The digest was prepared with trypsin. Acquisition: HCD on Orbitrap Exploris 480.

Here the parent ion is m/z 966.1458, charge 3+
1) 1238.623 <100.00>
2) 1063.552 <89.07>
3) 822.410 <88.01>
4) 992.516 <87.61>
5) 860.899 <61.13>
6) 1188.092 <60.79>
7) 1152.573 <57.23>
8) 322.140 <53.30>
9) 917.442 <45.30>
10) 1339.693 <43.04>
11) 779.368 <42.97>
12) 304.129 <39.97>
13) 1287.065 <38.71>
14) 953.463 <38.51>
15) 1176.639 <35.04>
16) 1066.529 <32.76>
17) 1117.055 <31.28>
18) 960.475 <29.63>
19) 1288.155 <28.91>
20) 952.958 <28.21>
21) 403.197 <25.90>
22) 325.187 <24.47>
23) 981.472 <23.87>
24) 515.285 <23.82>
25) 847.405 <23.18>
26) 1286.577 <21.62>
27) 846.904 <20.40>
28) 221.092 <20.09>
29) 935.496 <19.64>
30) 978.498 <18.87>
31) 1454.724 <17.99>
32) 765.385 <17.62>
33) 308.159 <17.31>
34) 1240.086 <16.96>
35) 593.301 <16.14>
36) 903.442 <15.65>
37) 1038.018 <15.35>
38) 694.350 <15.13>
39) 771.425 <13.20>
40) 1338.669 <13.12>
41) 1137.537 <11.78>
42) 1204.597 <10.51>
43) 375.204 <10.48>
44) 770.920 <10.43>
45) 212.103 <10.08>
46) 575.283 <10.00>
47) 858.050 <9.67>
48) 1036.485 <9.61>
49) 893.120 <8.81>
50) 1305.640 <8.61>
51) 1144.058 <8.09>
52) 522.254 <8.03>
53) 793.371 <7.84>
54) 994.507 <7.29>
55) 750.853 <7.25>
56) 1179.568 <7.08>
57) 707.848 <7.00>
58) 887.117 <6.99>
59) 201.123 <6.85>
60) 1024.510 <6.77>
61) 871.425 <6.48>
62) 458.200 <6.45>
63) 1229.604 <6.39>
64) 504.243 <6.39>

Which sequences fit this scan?
GYTVTAATGRPETHDYLAGLGATGFVDR, near certain

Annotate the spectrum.
201.123 is int. TV, 221.092 is b2, 304.129 is b3-H2O, 322.140 is b3, 403.197 is b4-H2O, 504.243 is b5-H2O, 522.254 is b5, 575.283 is b6-H2O, 593.301 is b6, 694.350 is y6, 765.385 is b8, 779.368 is b15 2+, 822.410 is b9, 860.899 is b16 2+, 917.442 is b17 2+, 935.496 is y9, 952.958 is b18 2+, 953.463 is b18 2+ isotope, 960.475 is precursor-NH3 3+, 978.498 is b10, 981.472 is b19 2+, 992.516 is y10, 1038.018 is b20 2+, 1063.552 is y11, 1066.529 is b21 2+, 1117.055 is y21 2+, 1144.058 is b23-NH3 2+, 1152.573 is b23 2+, 1176.639 is y12, 1179.568 is y23-NH3 2+, 1188.092 is y23 2+, 1204.597 is b12, 1229.604 is y24-H2O 2+, 1238.623 is y24 2+, 1288.155 is y25 2+, 1305.640 is b13, 1338.669 is y26 2+, 1339.693 is y13, 1454.724 is y14

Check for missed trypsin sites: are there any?
None present.